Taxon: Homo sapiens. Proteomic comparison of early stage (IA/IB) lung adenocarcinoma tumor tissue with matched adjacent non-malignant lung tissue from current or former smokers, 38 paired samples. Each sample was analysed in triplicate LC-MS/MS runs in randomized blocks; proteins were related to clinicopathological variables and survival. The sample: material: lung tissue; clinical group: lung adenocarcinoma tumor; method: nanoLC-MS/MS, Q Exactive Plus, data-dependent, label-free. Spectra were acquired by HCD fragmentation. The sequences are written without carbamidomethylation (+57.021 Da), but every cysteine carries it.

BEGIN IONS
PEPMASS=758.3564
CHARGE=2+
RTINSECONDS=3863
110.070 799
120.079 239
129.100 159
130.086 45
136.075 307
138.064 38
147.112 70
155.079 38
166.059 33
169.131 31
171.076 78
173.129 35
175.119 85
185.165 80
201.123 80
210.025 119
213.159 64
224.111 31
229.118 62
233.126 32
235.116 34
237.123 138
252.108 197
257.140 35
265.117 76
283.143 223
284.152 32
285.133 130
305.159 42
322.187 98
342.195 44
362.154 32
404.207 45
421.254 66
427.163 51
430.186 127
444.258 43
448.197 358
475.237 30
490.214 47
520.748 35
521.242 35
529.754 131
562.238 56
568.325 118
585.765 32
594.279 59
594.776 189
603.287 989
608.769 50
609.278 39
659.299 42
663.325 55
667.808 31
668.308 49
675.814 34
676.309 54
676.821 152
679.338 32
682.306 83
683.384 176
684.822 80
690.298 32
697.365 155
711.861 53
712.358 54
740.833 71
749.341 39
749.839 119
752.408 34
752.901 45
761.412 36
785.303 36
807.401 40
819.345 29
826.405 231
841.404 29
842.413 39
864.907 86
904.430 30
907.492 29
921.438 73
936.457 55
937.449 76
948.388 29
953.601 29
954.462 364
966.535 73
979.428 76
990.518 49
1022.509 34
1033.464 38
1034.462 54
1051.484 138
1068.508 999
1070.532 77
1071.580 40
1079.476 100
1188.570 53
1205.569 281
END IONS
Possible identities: {"YFHNQEEFVRF": "99%"}
Modified residues: none
Chemical formula: C72H94N18O19
Neutral mass: 1514.698 Da
Identified fragments: 322.19 y2+ +RF; 421.25 y3+ +V; 568.33 y4+ +F; 697.37 y5+ +E; 826.41 y6+ +E; 954.46 y7+ +Q; 1068.51 y8+ +N; 1205.57 y9+ +H; 603.29 y9++; 676.82 y10++ +F; 448.20 b3+ +YFH; 562.24 b4+ +N; 690.30 b5+ +Q; 819.35 b6+ +E; 948.39 b7+ +E; 675.81 b10++ +FVR; 305.16 y2-NH3+; 936.46 y7-H2O+; 1051.48 y8-NH3+; 594.28 y9-H2O++; 594.78 y9-NH3++; 668.31 y10-NH3++; 430.19 b3-H2O+; 283.14 a2+; 749.34 p-H2O++; 749.84 p-NH3++; 252.11 HN internal; 257.14 FH-CO internal; 285.13 FH internal; 110.07 imm(H); 120.08 imm(F); 136.08 imm(Y)